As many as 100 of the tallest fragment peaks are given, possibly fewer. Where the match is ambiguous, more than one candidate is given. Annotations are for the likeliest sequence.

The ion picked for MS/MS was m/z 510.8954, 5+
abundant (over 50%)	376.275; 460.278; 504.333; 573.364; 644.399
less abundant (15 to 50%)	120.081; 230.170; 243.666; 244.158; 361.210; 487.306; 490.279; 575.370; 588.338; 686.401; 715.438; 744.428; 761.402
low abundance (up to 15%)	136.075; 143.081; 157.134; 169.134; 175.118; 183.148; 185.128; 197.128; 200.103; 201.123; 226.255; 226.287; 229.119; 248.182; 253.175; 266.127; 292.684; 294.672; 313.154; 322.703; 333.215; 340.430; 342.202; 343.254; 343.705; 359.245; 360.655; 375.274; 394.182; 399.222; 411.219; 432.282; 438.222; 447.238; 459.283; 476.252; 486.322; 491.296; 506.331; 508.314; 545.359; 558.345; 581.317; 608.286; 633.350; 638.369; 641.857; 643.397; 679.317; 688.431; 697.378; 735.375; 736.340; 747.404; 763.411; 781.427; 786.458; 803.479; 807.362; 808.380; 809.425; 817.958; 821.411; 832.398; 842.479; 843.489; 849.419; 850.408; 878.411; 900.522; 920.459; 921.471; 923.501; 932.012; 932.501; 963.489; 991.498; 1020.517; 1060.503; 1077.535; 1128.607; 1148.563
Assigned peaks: 376.28 is y1 +K[TMT6plex], 504.33 is y2 +Q, 575.37 is y3 +A, 803.48 is y5 +DL, 643.40 is y9^2, 361.21 is b1 +[TMT6plex]-M, 460.28 is b2 +V, 573.36 is b3 +L, 644.40 is b4 +A, 715.44 is b5 +A, 843.49 is b7 +AG, 900.52 is b8 +G, 1128.61 is b10 +VE, 633.35 is b11^2 +H, 697.38 is b12^2 +Q, 761.40 is b13^2 +Q, 817.96 is b14^2 +L, 932.01 is b16^2 +LD, 359.25 is y1-17, 486.32 is y2-18, 487.31 is y2-17, 244.16 is y2-17^2, 558.35 is y3-17, 786.46 is y5-17, 506.33 is y7-18^2, 809.43 is b14-17^2, 923.50 is b16-17^2, 333.22 is a1, 432.28 is a2, 545.36 is a3, 638.37 is precursor^4, 143.08 is int. AA, 157.13 is int. LA-28, 185.13 is int. LA, 200.10 is int. AQ, 201.12 is int. VE-28, 229.12 is int. VE, 342.20 is int. LLD, 394.18 is int. HQQ, 230.17 is cleaved tag
Match: [TMT6plex]-MVLAAAGGVEHQQLLDLAQK[TMT6plex]
How sure: 0.99
Other contenders: none
Error: +0.0 ppm; Matched intensity: 62%; Backbone bonds with an ion: 17 of 19; Species: Homo sapiens; Measured neutral mass: 2549.441 Da; Residues the ladder does not order: A6-G7, V9-E10

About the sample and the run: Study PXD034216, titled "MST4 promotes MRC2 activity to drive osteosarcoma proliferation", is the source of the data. The sample was taken from Homo sapiens. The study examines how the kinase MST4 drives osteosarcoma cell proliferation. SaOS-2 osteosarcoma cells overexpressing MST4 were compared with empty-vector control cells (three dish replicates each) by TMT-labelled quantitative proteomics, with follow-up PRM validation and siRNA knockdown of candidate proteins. The sample: strain: SaOS-2; material: osteosarcoma cells; tmt mix: MST4 overexpression and empty vector control, three replicates each. Protease: trypsin. Instrument: Orbitrap Fusion (fragmentation by HCD).